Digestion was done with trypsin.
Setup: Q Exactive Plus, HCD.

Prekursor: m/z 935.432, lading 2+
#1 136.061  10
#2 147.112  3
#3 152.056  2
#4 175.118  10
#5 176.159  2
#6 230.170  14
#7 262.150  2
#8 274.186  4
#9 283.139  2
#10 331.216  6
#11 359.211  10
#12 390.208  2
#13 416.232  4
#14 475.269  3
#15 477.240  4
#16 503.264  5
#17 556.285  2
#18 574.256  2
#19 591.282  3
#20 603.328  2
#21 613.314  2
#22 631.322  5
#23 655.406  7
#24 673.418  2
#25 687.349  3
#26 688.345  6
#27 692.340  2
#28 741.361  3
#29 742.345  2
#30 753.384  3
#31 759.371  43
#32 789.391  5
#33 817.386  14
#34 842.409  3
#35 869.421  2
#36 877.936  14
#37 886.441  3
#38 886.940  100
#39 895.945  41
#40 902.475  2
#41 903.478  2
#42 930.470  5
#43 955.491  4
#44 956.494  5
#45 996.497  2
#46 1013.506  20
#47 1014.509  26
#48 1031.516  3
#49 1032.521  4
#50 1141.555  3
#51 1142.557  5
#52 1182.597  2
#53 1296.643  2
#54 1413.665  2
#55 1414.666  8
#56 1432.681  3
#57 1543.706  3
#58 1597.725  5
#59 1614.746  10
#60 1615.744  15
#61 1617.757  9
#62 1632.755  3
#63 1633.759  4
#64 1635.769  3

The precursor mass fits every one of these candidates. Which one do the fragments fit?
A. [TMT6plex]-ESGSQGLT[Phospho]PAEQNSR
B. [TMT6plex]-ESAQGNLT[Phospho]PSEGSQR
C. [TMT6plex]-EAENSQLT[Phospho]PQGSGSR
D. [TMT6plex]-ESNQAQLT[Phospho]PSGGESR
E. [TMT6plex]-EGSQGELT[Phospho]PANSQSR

Choose E, [TMT6plex]-EGSQGELT[Phospho]PANSQSR. Count of matched b and y ions: 4 for A, 3 for B, 5 for C, 5 for D and 13 for E.

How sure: secure, 99%
Peak assignments:
- y1, 175.118
- intact tag, 230.170
- y2, 262.150
- int(PAN), 283.139
- a1, 331.216
- b1, 359.211
- y3, 390.208
- b2, 416.232
- a3, 475.269
- y4, 477.240
- b3, 503.264
- y5-NH3, 574.256
- y5, 591.282
- a4, 603.328
- b4-H2O, 613.314
- b4, 631.322
- b5, 688.345
- y7-H2O, 741.361
- y7-NH3, 742.345
- y7, 759.371
- a6, 789.391
- b6, 817.386
- y8-H3PO4, 842.409
- precursor-H3PO4(2+), 886.441
- a7, 902.475
- b7, 930.470
- y9-H3PO4, 955.491
- y9-H3PO4 iso1, 956.494
- b8-H3PO4, 1013.506
- y11-H3PO4, 1141.555
- y14-H3PO4, 1413.665